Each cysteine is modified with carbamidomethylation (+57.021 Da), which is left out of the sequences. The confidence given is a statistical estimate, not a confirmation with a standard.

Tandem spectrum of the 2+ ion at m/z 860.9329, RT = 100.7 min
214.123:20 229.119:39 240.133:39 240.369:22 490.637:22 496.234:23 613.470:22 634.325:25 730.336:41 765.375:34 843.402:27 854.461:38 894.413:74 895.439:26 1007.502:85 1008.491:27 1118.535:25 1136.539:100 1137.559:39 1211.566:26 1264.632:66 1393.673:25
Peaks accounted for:
634.325 → y(5)
765.375 → y(6) +M
894.413 → y(7) +E
1007.502 → y(8) +L
1136.539 → y(9) +E
1264.632 → y(10) +K
1393.673 → y(11) +E
229.119 → b(2) +LD
1118.535 → y(9)-H2O
Peptide: LDVEKELEMQISMR
Assignment confidence: almost certain, 99%
Molecular formula: C72H125N19O25S2
Monoisotopic mass: 1719.8535 Da
Intensity explained: 56%
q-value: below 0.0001
Organism: Homo sapiens
Observed mass: 1719.851 Da
Order not fixed by the main ion series: L1-D2, Q10-R14

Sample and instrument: The sample originates from Homo sapiens. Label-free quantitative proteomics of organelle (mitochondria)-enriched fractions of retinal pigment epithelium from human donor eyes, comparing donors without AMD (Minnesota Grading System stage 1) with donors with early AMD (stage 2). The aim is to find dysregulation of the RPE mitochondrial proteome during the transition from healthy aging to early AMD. Sample conditions: material: retinal pigment epithelium, organelle-enriched fraction; clinical group: early AMD (Minnesota Grading System stage 2). The peptides come from proteins digested with trypsin. The instrument in this experiment was Orbitrap Fusion Lumos.